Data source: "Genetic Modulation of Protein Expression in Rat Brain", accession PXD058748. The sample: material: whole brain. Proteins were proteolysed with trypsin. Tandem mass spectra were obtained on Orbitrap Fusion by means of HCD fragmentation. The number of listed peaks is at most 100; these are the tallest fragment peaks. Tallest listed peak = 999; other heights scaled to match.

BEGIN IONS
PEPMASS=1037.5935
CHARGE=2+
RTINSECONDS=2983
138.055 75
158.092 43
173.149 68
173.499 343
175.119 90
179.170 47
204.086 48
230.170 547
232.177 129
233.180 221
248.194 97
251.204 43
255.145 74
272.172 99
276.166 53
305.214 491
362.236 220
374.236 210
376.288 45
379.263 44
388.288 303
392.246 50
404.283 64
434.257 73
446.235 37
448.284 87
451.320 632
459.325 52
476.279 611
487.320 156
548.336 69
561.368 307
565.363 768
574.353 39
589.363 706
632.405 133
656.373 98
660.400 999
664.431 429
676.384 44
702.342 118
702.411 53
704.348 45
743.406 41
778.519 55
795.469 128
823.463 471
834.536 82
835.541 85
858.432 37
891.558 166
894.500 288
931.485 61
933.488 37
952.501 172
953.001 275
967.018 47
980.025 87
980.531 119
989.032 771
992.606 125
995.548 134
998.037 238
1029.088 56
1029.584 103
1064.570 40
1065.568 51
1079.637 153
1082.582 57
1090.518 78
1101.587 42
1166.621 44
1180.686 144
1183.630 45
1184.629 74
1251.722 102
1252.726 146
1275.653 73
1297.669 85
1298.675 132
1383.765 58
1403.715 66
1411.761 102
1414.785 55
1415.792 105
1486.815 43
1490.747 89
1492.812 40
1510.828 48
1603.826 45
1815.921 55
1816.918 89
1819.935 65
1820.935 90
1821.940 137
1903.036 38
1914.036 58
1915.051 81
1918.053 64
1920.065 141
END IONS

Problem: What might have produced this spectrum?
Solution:
1. [+304.2071]-GNLAYATSTGGIVNK[+304.2071] | 0.99

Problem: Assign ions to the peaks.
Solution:
* 660.400 = b4
* 565.363 = y2
* 589.363 = b3
* 451.320 = y1
* 476.279 = b2
* 305.214 = intact tag
* 823.463 = b5
* 664.431 = y3
* 561.368 = a3
* 894.500 = b6
* 362.236 = b1
* 891.558 = y6
* 1079.637 = y8
* 1252.726 = y10 iso1
* 1180.686 = y9
* 995.548 = b7
* 632.405 = a4
* 1298.675 = b11 iso1
* 795.469 = a5
* 992.606 = y7
* 1029.584 = p-NH3^2+ iso1
* 1251.722 = y10
* 448.284 = a2
* 835.541 = y5 iso1
* 1297.669 = b11
* 834.536 = y5
* 548.336 = y2-NH3
* 1082.582 = b8
* 1029.088 = p-NH3^2+
* 1414.785 = y11
* 1065.568 = b8-H2O iso1
* 1183.630 = b9
* 1064.570 = b8-H2O

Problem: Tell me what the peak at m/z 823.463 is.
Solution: Ion: b5. m/z: 823.463. Corresponds to the first 5 residues (GNLAY), charge 1+.

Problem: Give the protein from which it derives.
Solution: Isoaspartyl peptidase/L-asparaginase (Asrgl1, Q8VI04), residues 201 to 215.

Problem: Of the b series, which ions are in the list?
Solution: b1, b2, b3, b4, b5, b6, b7, b8, b9 and b11.